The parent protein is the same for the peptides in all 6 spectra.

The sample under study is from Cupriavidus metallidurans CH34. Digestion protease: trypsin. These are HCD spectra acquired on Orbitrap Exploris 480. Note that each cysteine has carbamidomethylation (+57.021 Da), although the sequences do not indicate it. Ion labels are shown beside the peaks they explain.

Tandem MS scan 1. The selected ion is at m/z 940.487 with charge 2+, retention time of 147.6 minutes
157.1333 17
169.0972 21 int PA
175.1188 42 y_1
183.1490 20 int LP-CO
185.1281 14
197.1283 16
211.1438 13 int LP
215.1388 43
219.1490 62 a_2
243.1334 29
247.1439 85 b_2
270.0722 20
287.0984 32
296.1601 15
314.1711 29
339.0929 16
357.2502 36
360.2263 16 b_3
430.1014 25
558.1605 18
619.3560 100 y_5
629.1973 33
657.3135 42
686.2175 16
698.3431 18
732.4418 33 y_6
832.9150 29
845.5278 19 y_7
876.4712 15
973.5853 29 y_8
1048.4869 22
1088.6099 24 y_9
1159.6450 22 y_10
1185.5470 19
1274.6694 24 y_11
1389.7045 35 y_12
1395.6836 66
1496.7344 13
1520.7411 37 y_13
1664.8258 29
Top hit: VFIMDDADQLLPAYLR
Estimated probability: 0.99

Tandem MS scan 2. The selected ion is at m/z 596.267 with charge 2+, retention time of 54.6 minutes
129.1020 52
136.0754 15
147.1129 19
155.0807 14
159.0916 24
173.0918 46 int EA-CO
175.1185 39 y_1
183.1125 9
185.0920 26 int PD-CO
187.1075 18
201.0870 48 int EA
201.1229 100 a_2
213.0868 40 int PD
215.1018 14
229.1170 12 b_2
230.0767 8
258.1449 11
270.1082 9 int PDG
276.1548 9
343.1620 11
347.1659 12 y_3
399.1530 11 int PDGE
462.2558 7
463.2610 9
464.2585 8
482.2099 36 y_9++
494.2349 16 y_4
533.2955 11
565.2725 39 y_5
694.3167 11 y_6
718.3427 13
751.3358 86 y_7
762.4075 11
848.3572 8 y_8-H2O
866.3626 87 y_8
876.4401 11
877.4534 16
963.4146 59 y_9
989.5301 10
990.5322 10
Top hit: DLPDGEAFGDR
Estimated probability: 0.99

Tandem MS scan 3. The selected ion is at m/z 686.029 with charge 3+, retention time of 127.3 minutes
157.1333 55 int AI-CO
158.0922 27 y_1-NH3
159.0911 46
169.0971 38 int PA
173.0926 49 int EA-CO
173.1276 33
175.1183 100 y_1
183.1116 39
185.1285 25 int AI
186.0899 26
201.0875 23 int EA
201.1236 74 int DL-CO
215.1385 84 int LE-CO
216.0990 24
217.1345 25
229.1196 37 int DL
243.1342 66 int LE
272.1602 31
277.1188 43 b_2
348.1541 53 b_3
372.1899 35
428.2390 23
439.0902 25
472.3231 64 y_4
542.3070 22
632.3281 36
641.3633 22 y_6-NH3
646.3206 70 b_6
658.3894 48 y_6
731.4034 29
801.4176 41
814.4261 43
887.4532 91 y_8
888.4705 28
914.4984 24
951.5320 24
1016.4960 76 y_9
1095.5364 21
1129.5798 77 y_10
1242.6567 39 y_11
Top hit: FEAIANPALLENDADLAIR
Estimated probability: 0.99

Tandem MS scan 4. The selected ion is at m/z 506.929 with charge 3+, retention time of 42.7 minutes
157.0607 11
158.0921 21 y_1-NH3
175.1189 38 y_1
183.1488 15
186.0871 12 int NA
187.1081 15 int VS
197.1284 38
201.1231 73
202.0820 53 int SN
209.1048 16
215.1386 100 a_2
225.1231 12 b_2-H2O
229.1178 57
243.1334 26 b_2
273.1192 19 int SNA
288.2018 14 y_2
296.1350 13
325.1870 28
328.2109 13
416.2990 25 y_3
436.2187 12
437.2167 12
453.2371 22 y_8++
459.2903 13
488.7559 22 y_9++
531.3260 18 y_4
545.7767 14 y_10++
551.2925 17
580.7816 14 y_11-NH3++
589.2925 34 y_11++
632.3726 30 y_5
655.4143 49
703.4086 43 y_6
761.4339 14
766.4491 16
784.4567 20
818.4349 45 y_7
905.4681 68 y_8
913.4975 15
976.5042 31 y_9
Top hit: ELVSNASDATDKLR
Estimated probability: 0.99
Probably co-isolated: VEEPVQLAK [z=2] - b_2 (229.1178), y_4 (459.2903), y_6 (655.4143), y_7 (784.4567), y_8 (913.4975)

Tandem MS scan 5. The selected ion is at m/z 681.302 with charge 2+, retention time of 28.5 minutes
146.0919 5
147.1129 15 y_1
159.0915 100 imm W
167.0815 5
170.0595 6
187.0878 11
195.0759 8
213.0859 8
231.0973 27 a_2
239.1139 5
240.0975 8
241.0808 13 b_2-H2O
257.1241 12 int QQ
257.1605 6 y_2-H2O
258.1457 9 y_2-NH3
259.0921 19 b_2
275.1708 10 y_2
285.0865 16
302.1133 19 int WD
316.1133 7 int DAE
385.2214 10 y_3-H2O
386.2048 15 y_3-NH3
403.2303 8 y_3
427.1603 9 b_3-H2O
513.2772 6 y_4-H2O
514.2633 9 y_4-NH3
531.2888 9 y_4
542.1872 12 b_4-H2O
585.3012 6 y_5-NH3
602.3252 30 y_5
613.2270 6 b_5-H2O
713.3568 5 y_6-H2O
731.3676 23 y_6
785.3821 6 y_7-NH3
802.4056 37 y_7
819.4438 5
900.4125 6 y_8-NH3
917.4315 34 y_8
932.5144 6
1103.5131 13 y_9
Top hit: EEWDAEAQQQK
Estimated probability: 0.99

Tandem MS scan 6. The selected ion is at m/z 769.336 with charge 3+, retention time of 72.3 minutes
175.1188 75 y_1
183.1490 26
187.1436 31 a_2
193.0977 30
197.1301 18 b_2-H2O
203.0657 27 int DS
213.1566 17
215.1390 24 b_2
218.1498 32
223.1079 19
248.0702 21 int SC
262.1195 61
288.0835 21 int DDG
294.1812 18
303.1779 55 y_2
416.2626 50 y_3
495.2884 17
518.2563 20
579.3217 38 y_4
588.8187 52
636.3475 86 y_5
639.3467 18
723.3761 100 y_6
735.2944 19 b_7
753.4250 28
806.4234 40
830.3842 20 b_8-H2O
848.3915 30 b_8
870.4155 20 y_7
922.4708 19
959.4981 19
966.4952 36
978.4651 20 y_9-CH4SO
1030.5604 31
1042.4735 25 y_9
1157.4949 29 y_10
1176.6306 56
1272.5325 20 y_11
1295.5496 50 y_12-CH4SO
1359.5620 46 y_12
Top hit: LTDSASCLVSDDGDM(ox)SGYLQR
Estimated probability: 0.99

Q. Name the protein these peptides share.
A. Chaperone protein HtpG (htpG, Q1LKE3).

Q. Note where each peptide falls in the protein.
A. ELVSNASDATDKLR (35-48), FEAIANPALLENDADLAIR (49-67), EEWDAEAQQQK (214-224), VFIMDDADQLLPAYLR (309-324), LTDSASCLVSDDGDMSGYLQR (542-562), DLPDGEAFGDR (592-602).

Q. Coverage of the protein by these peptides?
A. 92 of 633 residues (15%).